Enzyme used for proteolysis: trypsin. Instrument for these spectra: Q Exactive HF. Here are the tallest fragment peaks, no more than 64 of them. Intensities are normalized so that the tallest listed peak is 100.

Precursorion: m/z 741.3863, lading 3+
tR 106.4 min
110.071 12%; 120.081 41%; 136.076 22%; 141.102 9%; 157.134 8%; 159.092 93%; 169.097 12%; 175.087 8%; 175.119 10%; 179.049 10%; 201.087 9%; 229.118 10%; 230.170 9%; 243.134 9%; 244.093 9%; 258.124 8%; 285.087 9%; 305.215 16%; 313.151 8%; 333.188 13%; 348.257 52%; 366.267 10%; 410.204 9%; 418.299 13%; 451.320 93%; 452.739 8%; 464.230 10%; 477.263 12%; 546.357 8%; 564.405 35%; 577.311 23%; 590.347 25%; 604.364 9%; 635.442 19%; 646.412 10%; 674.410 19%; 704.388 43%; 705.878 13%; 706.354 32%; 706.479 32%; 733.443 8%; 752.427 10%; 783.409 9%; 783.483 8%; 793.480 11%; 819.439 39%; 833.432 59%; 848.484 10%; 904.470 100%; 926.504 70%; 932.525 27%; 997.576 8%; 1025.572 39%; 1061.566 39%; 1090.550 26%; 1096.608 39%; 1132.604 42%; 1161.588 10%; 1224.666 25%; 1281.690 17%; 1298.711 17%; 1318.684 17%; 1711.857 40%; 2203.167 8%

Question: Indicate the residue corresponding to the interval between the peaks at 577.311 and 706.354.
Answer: Gap of 129.043 observed, consistent with residue mass 129.043 for glutamate (E).

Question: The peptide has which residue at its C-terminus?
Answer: R, arginine.

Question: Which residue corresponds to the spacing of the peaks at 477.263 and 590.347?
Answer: Peak-to-peak difference 113.084; matches leucine or isoleucine (L/I), residue mass 113.084.

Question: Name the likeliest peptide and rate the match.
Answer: [+304.2071]-DGLNEAWAELLELMGTR
Probability: 99%
Runners-up: none

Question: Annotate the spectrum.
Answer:
159.092	Imm-W
175.119	y1
201.087	int(EA)
243.134	int(EL)
244.093	int(NE)
258.124	int(AW)
305.215	tag ion
333.188	y3
464.230	y4
477.263	b2
577.311	y5
590.347	b3
704.388	b4
706.354	y6
819.439	y7
833.432	b5
904.470	b6
932.525	y8
1061.566	y9
1090.550	b7
1132.604	y10
1161.588	b8
1318.684	y11

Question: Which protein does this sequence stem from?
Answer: Spectrin, beta, non-erythrocytic 4 (Sptbn4, A0A0G2K677), residues 1854 to 1870 (other genes whose proteins hold it: 1).

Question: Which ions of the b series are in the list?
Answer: b2, b3, b4, b5, b6, b7 and b8.

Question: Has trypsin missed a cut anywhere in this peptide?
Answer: It has none.

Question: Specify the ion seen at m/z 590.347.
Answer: At m/z 590.347 the ion is b3, which denotes the first 3 residues (DGL), charge 1+.